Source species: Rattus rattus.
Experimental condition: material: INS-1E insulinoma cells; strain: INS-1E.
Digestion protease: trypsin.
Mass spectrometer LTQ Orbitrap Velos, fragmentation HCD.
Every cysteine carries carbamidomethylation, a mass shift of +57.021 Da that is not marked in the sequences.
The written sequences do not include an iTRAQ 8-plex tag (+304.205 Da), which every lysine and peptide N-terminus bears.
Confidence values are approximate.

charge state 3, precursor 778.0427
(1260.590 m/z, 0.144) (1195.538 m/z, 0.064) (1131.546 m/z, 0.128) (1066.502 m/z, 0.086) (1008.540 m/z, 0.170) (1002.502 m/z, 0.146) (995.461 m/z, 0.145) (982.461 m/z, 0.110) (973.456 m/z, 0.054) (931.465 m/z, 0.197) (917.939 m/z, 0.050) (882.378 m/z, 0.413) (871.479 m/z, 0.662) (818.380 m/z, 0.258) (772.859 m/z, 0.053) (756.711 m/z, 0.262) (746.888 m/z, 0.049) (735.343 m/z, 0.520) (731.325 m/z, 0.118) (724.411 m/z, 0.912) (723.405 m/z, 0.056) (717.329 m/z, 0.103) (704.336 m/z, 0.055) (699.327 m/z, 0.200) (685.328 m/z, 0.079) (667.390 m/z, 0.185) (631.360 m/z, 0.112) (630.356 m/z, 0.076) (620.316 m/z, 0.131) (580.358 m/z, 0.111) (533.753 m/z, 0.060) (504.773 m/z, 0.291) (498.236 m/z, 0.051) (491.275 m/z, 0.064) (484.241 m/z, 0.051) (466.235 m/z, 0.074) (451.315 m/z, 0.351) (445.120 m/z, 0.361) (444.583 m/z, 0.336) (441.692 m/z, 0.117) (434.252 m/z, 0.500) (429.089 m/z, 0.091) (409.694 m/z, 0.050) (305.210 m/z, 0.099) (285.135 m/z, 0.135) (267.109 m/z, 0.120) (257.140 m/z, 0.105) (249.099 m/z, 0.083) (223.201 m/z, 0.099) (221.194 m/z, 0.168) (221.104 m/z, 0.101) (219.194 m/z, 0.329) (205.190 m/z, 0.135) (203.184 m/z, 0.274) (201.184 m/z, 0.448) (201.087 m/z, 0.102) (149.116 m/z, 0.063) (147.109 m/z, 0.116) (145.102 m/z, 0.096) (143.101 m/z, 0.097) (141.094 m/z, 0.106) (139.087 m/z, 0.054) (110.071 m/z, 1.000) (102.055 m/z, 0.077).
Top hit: EGEDM(ox)IAEEHFGSEK - confident
Formula: C85[13C]14H154N24[15N]2O36S
Calculated monoisotopic mass: 2331.1150 Da
Mass error: -3.7 ppm
Share of listed intensity explained: 65%
Bond coverage: 14 of 14
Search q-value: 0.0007
Protein: Spectrin beta chain (Sptbn1, A6JQC5)
Fragment matches: 102.055: imm E, 110.071: imm H, 201.087: int AE, 249.099: int EH-H2O, 257.140: int HF-CO, 267.109: int EH, 285.135: int HF, 305.210: tag ion, 434.252: b1, 451.315: y1, 491.275: b2, 504.773: y6(2+), 580.358: y2, 620.316: b3, 667.390: y3, 717.329: b4-H2O, 724.411: y4, 731.325: b10(2+), 735.343: b4, 756.711: precursor-CH4SO(3+), 818.380: b5-CH4SO, 871.479: y5, 882.378: b5, 931.465: b6-CH4SO, 995.461: b6, 1002.502: b7-CH4SO, 1008.540: y6, 1066.502: b7, 1131.546: b8-CH4SO, 1195.538: b8, 1260.590: b9-CH4SO